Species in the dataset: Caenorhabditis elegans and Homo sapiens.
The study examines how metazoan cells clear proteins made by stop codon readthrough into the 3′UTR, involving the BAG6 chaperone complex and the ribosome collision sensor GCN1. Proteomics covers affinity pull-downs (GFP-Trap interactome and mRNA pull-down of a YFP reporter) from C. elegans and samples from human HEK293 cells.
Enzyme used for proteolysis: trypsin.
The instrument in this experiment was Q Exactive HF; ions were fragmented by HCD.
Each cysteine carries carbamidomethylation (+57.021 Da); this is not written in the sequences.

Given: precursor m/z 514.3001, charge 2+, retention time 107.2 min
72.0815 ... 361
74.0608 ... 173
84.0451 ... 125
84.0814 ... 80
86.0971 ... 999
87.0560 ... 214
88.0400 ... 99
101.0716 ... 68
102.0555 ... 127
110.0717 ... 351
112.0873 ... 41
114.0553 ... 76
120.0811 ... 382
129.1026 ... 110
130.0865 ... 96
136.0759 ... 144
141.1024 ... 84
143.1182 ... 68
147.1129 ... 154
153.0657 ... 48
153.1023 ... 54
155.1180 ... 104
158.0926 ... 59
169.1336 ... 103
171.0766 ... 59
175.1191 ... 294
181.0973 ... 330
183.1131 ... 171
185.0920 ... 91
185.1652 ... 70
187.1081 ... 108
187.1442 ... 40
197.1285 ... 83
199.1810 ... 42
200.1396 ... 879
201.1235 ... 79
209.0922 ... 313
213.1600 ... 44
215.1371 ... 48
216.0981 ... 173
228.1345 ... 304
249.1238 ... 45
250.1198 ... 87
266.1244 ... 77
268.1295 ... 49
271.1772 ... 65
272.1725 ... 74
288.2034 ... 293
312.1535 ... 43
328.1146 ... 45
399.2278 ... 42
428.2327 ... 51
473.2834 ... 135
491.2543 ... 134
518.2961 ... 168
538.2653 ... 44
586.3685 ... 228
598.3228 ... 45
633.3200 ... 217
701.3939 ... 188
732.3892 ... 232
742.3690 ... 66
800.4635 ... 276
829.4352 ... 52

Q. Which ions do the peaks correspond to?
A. 175.1191 y1 +R; 473.2834 y5; 586.3685 y6 +I; 701.3939 y7 +D; 800.4635 y8 +V; 228.1345 b2 +NI; 158.0926 y1-NH3; 87.0560 a1; 200.1396 a2; 185.1652 internal-IV-CO; 213.1600 internal-IV; 72.0815 Imm-V; 86.0971 Imm-L/I; 88.0400 Imm-D; 112.0873 Imm-R-NH3

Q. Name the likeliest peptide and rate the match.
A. NIVDIGALGR
Est. probability: 0.99

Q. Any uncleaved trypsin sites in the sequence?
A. None present.

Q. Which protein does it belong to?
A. Mitochondrial import inner membrane translocase subunit Tim29 (CELE_R04F11.5, Q8WQD7, Caenorhabditis elegans), residues 149 to 158.

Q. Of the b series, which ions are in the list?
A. b2.